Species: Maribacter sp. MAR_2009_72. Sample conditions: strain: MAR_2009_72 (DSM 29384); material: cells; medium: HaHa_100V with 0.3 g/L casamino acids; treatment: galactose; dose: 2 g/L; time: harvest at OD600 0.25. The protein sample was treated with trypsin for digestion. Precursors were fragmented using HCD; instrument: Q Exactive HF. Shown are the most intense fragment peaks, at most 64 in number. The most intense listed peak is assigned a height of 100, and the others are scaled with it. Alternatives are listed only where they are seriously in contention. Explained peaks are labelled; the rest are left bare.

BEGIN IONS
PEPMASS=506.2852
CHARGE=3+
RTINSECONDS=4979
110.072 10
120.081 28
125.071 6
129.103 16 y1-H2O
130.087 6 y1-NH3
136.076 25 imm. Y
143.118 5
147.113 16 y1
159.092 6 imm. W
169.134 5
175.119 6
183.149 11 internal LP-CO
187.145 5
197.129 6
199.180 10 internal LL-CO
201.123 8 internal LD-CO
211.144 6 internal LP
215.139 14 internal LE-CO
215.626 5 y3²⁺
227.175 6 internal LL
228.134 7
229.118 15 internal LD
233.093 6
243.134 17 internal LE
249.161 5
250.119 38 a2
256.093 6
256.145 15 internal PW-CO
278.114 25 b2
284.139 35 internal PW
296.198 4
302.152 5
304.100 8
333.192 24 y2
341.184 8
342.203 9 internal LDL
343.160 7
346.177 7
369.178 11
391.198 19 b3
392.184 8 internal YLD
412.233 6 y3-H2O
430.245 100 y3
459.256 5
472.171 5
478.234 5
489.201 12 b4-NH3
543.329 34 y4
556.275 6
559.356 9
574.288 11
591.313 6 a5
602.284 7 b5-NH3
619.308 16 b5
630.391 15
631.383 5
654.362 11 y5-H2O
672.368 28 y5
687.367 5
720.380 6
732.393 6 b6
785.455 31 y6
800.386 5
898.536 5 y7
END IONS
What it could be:
1) NYLDLLLELPWK | 0.99
Mods: none; Elemental formula: C74H113N15O19; Calculated mass: 1515.8337 Da; Share of listed intensity explained: 73%; Bonds covered: 9 of 11; Measured neutral mass: 1515.834 Da